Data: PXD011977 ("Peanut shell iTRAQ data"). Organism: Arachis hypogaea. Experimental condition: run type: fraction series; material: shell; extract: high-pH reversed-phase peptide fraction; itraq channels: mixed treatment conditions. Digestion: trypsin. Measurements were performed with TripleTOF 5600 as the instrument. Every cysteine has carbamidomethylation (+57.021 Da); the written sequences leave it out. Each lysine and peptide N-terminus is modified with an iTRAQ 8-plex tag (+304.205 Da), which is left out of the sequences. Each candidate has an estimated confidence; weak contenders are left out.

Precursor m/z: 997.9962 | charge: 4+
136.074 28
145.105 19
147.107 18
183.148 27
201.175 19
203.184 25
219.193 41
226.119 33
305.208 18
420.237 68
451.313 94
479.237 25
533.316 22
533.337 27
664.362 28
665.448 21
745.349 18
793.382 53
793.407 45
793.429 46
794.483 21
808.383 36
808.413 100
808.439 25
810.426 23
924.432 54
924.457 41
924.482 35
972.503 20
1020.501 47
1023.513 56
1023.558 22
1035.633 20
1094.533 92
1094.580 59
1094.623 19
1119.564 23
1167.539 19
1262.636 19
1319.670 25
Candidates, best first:
1. DIMEMVAPAGPMYQAGTLSGN(deam)PLAMTAGIETLK as its M+1 isotope	0.60
2. DIMEMVAPAGPMYQ(deam)AGTLSGNPLAMTAGIETLK as its M+1 isotope	0.15
3. DIMEMVAPAGPMYQ(deam)AGTLSGN(deam)PLAMTAGIETLK	0.10
The extra dalton could be deamidation or an isotope peak.
Taxon: Arachis hypogaea
Annotated peaks, taking the likeliest candidate:
Imm-Y 136.074
internal PAG 226.119
b1 420.237
y1 451.313
b2 533.316
b3 664.362
y3 665.448
b4 793.407
y4 794.483
b5 924.457
b6 1023.513
y7 1035.633
b7 1094.533
b9 1262.636
b10 1319.670